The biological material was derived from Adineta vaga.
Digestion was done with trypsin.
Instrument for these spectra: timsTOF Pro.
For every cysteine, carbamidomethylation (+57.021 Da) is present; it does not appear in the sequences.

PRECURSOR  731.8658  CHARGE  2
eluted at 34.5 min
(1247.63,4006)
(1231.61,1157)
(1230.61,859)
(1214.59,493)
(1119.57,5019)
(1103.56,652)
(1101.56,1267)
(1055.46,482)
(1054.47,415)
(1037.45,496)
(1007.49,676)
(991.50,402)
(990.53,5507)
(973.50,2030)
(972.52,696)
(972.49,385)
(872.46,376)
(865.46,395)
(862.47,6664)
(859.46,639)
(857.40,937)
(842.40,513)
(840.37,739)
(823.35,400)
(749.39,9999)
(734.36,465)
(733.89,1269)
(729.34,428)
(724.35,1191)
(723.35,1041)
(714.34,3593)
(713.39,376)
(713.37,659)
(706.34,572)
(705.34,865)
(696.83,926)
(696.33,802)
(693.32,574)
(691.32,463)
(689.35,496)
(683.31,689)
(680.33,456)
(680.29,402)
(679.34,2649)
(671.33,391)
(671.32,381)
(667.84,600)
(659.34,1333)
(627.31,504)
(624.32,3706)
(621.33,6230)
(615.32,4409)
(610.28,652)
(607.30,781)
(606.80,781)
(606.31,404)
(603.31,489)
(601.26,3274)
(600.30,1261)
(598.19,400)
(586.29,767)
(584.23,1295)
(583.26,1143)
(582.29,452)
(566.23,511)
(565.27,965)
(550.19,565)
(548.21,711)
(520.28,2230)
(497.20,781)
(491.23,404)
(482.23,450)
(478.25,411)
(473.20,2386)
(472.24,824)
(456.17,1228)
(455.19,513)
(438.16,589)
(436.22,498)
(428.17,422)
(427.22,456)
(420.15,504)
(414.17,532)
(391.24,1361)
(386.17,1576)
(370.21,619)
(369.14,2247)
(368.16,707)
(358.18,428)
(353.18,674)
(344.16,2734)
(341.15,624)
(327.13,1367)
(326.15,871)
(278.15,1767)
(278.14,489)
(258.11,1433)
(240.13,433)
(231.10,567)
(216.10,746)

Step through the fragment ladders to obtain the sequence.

Neutral precursor mass: 1461.717 Da, from m/z 731.8658 at charge 2+.

y ions in order from the C-terminus, measured from water plus a proton (19.018):
y2 278.15: +259.13 = tentatively K + M, order unknown
y3 391.24: +113.09 = L/I
y4 520.28: +129.04 = E
y5 621.33: +101.05 = T
y6 749.39: +128.06 = Q
y7 862.47: +113.08 = L/I
y8 990.53: +128.06 = Q
y9 1119.57: +129.04 = E
y10 1247.63: +128.06 = Q
Mass difference, last y ion to MH+: 215.09 = tentatively N + T, or Q + S, order unknown

Reading from the N-terminal end, the b series starts at a proton (1.007):
b2 216.10: +215.09 = tentatively N + T, or Q + S, order unknown
b3 344.16: +128.06 = Q
b4 473.20: +129.04 = E
b5 601.26: +128.06 = Q
b6 714.34: +113.08 = L/I
b7 842.40: +128.06 = Q

These steps get as far as [gap 215.09]QEQLQTEL[gap 259.13], leaving the gaps open. Leu and Ile weigh the same, so both are written L.

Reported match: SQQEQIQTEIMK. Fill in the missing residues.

SQ weighs 215.091, for the gap of 215.09.
MK weighs 259.135, for the gap of 259.13.
The peptide's calculated mass is 1461.713 Da.

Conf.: firm
Fragment assignments: 749.39 [y6+] | 862.47 [y7+] | 621.33 [y5+] | 990.53 [y8+] | 1119.57 [y9+] | 615.32 [y10-H2O++] | 1247.63 [y10+] | 624.32 [y10++] | 714.34 [b6+] | 601.26 [b5+] | 344.16 [b3+] | 679.34 [y11-H2O++] | 473.20 [b4+] | 520.28 [y4+] | 973.50 [y8-NH3+] | 278.15 [y2+] | 386.17 [int(QQE)] | 258.11 [int(QE)] | 327.13 [b3-NH3+] | 391.24 [y3+] | 584.23 [b5-NH3+] | 1101.56 [y9-H2O+] | 456.17 [b4-NH3+] | 1231.61 [y10-NH3+ iso1] | 723.35 [prec-NH3++] | 326.15 [b3-H2O+] | 1230.61 [y10-NH3+] | 472.24 [int(IQTE)] | 696.33 [b6-H2O+] | 216.10 [b2+] | 972.52 [y8-H2O+] | 370.21 [int(QIQ)] | 455.19 [b4-H2O+] | 842.40 [b7+] | 603.31 [y5-H2O+] | 1055.46 [b9-NH3+] | 1054.47 [b9-H2O+]